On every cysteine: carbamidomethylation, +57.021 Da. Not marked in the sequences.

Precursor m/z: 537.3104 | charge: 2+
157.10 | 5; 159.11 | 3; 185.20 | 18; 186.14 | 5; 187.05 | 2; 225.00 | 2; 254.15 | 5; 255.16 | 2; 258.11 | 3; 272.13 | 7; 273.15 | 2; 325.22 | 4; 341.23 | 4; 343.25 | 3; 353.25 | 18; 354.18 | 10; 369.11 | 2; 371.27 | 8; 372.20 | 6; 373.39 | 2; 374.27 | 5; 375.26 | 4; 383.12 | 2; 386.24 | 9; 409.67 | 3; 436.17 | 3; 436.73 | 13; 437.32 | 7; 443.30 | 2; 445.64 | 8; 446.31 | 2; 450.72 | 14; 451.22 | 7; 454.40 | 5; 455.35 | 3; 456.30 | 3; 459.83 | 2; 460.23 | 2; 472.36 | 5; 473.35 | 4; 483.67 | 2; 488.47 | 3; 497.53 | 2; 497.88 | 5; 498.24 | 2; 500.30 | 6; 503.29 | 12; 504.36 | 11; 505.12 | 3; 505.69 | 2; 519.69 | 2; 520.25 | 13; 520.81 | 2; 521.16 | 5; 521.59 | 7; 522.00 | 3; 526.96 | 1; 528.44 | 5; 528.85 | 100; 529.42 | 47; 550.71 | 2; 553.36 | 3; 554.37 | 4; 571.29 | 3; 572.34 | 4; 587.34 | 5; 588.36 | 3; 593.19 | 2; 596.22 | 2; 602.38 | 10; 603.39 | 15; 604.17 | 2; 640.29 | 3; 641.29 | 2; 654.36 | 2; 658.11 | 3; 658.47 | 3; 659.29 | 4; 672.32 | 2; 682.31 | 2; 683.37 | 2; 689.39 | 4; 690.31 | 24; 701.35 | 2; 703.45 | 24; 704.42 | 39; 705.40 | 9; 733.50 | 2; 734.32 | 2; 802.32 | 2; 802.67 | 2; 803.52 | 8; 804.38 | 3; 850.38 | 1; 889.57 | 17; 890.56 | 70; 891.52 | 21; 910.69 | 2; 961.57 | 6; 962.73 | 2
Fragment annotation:
a(2): 157.10
b(2): 185.20
b(3)-18: 254.15
b(3): 272.13
b(4)-18: 353.25
b(4): 371.27
y(3): 374.27
y(8)(2+): 445.64
b(5)-18: 454.40
b(5): 472.36
y(4): 503.29
b(6)-18: 553.36
b(6): 571.29
y(5): 602.38
y(6): 703.45
y(8): 889.57
Interpretation: IASVTVENLK (confidence 99%)
Modified residues: none
Elemental formula: C47H84N12O16
Precursor mass error: -6.1 ppm
Share of listed intensity explained: 20%
Bonds covered: 6 of 9
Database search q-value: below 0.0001
Protein's organism: Prymnesium parvum
Residues whose order the peaks leave open: I1-A2, N8-K10

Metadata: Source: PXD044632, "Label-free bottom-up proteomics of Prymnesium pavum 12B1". Sample organism: Prymnesium parvum. Conditions of this sample: strain: 12B1; material: lyophilized cell pellet; extract: tryptic peptides (urea/SDS lysate). The protein sample was treated with trypsin for digestion. Instrument and fragmentation method: Orbitrap Fusion, CID. Fragments were measured at unit resolution, so match them within 0.5 m/z.